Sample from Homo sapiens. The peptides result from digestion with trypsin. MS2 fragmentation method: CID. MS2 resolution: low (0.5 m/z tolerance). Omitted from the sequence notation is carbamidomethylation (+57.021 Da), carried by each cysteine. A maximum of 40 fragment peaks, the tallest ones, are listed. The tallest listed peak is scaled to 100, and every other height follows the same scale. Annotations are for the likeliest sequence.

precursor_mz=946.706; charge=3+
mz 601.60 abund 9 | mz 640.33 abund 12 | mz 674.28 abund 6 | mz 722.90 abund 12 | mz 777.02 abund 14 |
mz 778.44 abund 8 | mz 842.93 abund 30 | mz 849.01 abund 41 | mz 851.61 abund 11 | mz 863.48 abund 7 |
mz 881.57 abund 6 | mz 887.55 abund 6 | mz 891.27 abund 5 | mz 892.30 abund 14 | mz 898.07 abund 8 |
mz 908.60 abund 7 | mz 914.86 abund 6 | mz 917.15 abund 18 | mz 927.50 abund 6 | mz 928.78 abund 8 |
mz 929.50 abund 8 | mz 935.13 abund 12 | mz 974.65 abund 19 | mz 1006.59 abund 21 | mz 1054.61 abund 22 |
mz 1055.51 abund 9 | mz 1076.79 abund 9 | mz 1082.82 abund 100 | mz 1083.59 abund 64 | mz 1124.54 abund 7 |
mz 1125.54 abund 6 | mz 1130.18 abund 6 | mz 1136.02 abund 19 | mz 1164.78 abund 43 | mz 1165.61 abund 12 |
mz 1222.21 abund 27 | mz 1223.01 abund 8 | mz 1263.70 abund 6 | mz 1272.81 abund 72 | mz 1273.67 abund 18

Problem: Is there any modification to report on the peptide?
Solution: No, none to report.

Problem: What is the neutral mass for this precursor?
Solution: Mass (neutral) 2837.096 Da, computed as (m/z − 1.00728) × 3.

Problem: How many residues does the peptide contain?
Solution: Its length is 24 residues.

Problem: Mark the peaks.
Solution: [(601.60, "y10++"), (640.33, "y6"), (674.28, "b5"), (722.90, "y13++"), (849.01, "y22+++"), (851.61, "y15++"), (887.55, "b23+++"), (891.27, "b7"), (898.07, "y23+++"), (917.15, "y16++"), (974.65, "y17++"), (1006.59, "b8"), (1054.61, "y18++"), (1082.82, "y19++"), (1164.78, "y20++"), (1222.21, "y21++"), (1263.70, "y22-H2O++"), (1272.81, "y22++")]

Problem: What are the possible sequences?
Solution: FFTDYGCDMEQGSVCTYHPGAVHC
Probability correct: 99%
Other contenders: none found

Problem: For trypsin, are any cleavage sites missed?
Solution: None.

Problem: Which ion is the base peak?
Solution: m/z 1082.82 is assigned as y19++, that is, the last 19 residues (GCDMEQGSVCTYHPGAVHC), charge 2+.

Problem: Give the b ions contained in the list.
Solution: b5, b7, b8 and b23.

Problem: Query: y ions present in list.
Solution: y6, y10, y13, y15, y16, y17, y18, y19, y20, y21, y22 and y23.